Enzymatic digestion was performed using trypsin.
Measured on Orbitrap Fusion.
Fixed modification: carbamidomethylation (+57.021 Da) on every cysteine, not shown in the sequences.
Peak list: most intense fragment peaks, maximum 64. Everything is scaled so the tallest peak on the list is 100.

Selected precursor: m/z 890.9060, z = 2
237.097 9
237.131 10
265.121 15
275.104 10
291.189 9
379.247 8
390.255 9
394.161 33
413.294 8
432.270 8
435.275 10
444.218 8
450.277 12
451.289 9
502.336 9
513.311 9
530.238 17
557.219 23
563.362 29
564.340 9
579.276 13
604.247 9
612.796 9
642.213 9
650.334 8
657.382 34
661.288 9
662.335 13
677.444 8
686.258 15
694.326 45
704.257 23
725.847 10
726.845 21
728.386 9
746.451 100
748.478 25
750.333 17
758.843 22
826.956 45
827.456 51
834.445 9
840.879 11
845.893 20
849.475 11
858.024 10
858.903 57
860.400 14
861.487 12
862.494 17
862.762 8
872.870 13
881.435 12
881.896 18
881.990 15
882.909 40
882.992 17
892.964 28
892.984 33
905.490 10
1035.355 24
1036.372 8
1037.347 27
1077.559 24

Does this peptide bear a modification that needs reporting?
Yes. The peptide carries the following: oxidation on M5.

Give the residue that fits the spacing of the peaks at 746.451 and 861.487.
Subtraction gives 115.036, which matches the residue mass of aspartate (D) (115.027).

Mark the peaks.
y4: 502.336
y6 +PF: 746.451
y7 +D: 861.487
y9 +SE: 1077.559
y10^2+ +M[+15.9949]: 612.796
y11^2+ +Y: 694.326
y12^2+ +E: 758.843
b2 +TY: 265.121
b3 +E: 394.161
b4 +Y: 557.219
b5 +M[+15.9949]: 704.257
b8 +SED: 1035.355
y12-64^2+: 726.845
y12-17^2+: 750.333
b5-18: 686.258
parent-64^2+: 858.903
parent-18^2+: 881.896

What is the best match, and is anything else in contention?
TYEYM[+15.9949]SEDPFLNKK
Reliability: firm, 99%
Could also be: none close

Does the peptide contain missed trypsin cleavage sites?
The number of missed sites is 1: after K13.

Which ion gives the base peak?
Peak m/z 746.451 -> y6: the last 6 residues (PFLNKK), charge 1+.